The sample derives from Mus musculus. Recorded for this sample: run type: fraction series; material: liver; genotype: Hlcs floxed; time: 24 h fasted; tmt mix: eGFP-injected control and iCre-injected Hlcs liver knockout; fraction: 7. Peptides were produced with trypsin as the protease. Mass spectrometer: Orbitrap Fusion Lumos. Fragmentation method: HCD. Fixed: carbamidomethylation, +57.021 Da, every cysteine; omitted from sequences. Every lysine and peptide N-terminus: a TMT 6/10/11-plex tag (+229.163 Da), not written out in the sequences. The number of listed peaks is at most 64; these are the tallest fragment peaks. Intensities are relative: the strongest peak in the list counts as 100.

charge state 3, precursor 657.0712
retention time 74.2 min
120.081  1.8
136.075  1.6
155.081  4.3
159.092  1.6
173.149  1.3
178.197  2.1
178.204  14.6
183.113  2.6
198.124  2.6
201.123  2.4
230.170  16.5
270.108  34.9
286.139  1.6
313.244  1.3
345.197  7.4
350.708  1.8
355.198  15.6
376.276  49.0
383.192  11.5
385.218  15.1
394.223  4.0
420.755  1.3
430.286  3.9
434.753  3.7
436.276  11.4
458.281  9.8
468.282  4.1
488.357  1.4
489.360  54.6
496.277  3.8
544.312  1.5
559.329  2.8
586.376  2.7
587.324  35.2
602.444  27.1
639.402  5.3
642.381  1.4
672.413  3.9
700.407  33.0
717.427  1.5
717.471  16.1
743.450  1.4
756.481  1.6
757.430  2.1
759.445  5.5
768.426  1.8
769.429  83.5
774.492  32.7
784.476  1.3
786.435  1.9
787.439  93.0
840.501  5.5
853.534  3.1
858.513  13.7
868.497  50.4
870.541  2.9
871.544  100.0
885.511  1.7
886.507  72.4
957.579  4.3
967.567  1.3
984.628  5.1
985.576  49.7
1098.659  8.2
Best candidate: DIELSVVLPGDILK (0.99)
PTMs: only the fixed ones
Chemical formula: C85[13C]8H159N17[15N]2O26
Theoretical neutral mass: 1968.1913 Da
Error: +0.3 ppm
Cleavages seen: 13 of 13
Protein match: Cordon-bleu protein-like 1 (Cobll1, Q3UMF0)
Organism: Mus musculus
Measured neutral mass: 1968.192 Da
Order taken from the database: none
Identified fragments: {"155.081": "internal PG", "183.113": "internal LS-H2O", "201.123": "internal LS", "230.170": "tag ion", "270.108": "internal PGD", "286.139": "internal GDI", "345.197": "b1", "376.276": "y1", "383.192": "internal LPGD", "430.286": "a2", "436.276": "y6^2+", "458.281": "b2", "489.360": "y2", "496.277": "internal PGDIL", "559.329": "a3", "587.324": "b3", "602.444": "y3", "672.413": "a4", "700.407": "b4", "717.471": "y4", "759.445": "a5", "769.429": "b5-H2O", "774.492": "y5", "787.439": "b5", "853.534": "y6-H2O", "858.513": "a6", "868.497": "b6-H2O", "871.544": "y6", "886.507": "b6", "957.579": "a7", "967.567": "b7-H2O", "984.628": "y7", "985.576": "b7", "1098.659": "b8"}